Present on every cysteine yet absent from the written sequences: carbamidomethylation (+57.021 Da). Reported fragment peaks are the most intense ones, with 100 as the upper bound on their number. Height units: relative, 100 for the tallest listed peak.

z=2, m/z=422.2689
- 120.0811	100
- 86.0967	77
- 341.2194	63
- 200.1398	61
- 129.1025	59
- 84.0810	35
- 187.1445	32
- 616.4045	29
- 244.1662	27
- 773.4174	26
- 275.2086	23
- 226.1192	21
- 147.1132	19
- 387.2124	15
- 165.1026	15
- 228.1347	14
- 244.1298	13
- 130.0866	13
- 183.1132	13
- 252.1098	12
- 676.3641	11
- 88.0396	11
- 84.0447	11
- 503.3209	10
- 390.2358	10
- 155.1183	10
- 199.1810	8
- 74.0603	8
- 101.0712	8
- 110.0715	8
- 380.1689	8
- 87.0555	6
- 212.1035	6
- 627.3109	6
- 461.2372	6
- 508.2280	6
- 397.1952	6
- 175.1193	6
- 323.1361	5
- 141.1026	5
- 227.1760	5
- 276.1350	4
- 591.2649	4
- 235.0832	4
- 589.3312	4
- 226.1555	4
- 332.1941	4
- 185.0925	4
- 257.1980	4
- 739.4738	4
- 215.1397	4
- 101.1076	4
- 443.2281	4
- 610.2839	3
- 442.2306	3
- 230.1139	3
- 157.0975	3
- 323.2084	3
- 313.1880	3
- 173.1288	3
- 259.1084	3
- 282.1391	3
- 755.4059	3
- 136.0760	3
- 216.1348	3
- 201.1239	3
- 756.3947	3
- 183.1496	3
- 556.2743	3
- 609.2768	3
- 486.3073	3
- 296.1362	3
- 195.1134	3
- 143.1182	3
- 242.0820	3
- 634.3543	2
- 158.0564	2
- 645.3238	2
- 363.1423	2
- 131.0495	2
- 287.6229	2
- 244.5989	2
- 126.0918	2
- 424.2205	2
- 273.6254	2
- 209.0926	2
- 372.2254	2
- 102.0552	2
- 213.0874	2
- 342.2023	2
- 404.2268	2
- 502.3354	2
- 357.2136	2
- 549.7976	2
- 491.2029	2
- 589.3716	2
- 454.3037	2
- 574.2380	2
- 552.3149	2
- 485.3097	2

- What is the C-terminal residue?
  It is lysine (K).

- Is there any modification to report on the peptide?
  Yes, the following: deamidation on N5.

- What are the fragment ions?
  y1 = 147.1132, y2 = 275.2086, y3 = 390.2358, y4 = 503.3209, y5 = 616.4045, b2 = 228.1347, b3 = 341.2194, b4 = 454.3037, y1-H2O = 129.1025, y1-NH3 = 130.0866, y2-H2O = 257.1980, y3-H2O = 372.2254, y4-H2O = 485.3097, b3-H2O = 323.2084, a1 = 87.0555, a2 = 200.1398, internal-IIN[+0.9840] = 342.2023, internal-IN[+0.9840]K = 357.2136, Imm-K-NH3 = 84.0810, Imm-L/I = 86.0967, Imm-K = 101.1076

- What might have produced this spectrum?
  * NLIIN[+0.9840]KK	99%

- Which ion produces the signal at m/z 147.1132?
  m/z 147.1132 = y1; the last residue (K), charge 1+.

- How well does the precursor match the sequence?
  Computed m/z 422.2686, giving +0.8 ppm error.

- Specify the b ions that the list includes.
  b2, b3 and b4.